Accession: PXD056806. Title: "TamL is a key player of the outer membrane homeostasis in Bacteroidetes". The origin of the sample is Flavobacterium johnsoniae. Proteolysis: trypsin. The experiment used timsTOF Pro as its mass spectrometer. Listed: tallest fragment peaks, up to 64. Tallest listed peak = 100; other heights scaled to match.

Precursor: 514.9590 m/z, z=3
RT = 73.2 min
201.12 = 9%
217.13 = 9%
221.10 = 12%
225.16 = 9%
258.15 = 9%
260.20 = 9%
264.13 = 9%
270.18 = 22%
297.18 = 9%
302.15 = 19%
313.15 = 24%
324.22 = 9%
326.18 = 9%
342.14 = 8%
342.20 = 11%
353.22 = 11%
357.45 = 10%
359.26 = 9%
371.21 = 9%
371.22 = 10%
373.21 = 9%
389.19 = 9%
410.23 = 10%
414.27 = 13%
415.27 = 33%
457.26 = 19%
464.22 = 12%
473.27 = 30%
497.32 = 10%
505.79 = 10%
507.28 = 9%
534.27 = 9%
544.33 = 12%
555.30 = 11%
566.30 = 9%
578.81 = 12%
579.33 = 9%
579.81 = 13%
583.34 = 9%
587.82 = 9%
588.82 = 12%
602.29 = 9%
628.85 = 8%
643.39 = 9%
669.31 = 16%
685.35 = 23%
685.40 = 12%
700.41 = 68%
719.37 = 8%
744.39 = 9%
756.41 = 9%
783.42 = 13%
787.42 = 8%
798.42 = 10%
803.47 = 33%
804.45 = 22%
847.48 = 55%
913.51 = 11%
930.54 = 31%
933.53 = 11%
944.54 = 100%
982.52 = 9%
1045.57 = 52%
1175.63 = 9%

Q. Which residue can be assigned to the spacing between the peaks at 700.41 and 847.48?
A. The spacing of 147.07 matches phenylalanine (F), whose residue mass is 147.07.

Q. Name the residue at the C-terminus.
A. Lysine, i.e. K.

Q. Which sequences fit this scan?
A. {"VGLVETPFGFHVIK": "99%"}

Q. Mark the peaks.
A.
260.20: y2
270.18: b3
302.15: internal PFG
342.20: y6-NH3 2+
359.26: y3
578.81: y10-H2O 2+
587.82: y10 2+
628.85: y11-NH3 2+
643.39: y5
685.35: internal PFGFHV
700.41: y6
847.48: y7
944.54: y8
1045.57: y9